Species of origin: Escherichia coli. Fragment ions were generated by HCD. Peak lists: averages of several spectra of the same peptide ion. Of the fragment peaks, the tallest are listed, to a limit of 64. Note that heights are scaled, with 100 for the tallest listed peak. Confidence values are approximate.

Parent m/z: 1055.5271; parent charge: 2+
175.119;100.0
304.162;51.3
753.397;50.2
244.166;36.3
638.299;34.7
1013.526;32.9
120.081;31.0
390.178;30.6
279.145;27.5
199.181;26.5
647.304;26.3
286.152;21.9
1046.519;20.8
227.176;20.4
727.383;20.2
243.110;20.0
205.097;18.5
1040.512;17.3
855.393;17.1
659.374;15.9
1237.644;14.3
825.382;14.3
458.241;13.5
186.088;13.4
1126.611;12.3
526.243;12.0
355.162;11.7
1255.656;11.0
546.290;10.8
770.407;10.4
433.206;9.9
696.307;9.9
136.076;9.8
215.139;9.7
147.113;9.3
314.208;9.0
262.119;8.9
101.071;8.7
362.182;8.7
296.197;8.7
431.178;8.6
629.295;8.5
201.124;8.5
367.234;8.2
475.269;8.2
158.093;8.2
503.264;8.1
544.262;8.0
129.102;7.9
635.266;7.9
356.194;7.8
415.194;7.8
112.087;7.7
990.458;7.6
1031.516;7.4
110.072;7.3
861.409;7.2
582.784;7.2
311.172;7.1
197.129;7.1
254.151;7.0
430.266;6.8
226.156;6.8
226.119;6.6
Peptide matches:
- ILSAFIGDEIPQEILEER, carrying a potassium ion in place of a proton (+37.956 Da) at an undetermined site 0.99
Ion assignments:
| m/z | ion |
|---|---|
| 101.071 | imm(Q) |
| 112.087 | imm(R-NH3) |
| 120.081 | imm(F) |
| 158.093 | y1-NH3 |
| 175.119 | y1 |
| 199.181 | a2 |
| 201.124 | internal-LS |
| 226.119 | internal-PQ |
| 227.176 | b2 |
| 286.152 | y2-H2O |
| 296.197 | b3-H2O |
| 304.162 | y2 |
| 314.208 | b3 |
| 355.162 | internal-PQE |
| 367.234 | b4-H2O |
| 415.194 | y3-H2O |
| 433.206 | y3 |
| 546.290 | y4 |
| 659.374 | y5 |
| 696.307 | y11-NH3^2 |
| 770.407 | y6-H2O |
| 1013.526 | y8 |
| 1046.519 | prec-H2O^2 |
| 1126.611 | y9 |
| 1237.644 | y10-H2O |
| 1255.656 | y10 |